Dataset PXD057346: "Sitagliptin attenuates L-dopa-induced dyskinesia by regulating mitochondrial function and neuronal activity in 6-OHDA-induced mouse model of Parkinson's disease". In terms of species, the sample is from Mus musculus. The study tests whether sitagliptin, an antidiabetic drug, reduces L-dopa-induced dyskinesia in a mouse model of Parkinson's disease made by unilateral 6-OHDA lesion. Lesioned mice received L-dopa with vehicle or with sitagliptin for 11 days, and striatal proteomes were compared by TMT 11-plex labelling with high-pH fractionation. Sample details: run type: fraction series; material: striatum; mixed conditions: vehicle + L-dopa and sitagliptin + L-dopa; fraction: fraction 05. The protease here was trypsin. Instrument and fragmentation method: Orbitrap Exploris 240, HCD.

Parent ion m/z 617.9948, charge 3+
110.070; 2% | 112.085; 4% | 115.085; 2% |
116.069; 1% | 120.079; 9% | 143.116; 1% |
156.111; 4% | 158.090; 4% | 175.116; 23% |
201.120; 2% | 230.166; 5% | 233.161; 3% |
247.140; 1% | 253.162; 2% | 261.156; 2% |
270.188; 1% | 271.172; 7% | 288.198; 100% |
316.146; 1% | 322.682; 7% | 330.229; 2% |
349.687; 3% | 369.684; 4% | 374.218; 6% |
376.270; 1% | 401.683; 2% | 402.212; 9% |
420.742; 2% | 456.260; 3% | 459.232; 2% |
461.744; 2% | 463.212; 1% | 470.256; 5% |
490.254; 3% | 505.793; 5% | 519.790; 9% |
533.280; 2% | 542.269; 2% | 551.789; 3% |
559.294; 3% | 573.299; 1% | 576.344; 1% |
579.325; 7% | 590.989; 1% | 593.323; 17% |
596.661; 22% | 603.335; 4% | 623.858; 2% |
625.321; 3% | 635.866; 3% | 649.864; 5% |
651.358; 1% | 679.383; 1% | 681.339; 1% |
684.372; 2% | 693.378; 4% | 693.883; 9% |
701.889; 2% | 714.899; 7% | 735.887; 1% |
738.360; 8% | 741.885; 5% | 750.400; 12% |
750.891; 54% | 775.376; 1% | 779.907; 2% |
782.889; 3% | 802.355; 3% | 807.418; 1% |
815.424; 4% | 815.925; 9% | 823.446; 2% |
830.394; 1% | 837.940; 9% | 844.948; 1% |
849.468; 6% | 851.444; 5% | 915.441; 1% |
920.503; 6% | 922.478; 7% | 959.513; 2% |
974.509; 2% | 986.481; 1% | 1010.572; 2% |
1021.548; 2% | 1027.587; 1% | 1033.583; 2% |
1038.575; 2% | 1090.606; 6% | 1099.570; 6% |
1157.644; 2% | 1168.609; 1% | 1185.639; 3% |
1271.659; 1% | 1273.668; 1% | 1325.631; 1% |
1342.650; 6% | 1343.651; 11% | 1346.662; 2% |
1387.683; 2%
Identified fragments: 112.085 = immonium R-NH3; 120.079 = immonium F; 158.090 = y1-NH3; 175.116 = y1; 230.166 = intact tag; 270.188 = y2-H2O; 271.172 = y2-NH3; 288.198 = y2; 316.146 = int. ISD; 374.218 = a2; 401.683 = b6-NH3(2+); 402.212 = b2; 459.232 = b3; 463.212 = int. FISD; 490.254 = y4; 542.269 = b4-CH4SO; 551.789 = b9(2+); 596.661 = precursor-CH4SO(3+); 603.335 = y5; 623.858 = y11(2+); 625.321 = b10(2+); 750.400 = y6; 782.889 = b13(2+); 802.355 = b6-NH3; 849.468 = y7; 915.441 = b7-NH3; 920.503 = y8; 986.481 = b8-NH3; 1033.583 = y9; 1038.575 = b9-CH4SO; 1090.606 = y10; 1185.639 = b10-CH4SO
Call: [TMT6plex]-GDGM[Oxidation]RGLAVFISDIR - 99%
PTMs: a TMT 6/10/11-plex tag on the N-terminus and oxidation on M4; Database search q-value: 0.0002; Measured neutral mass: 1850.963 Da; Residues whose order the peaks leave open: G1-D2, S12-D13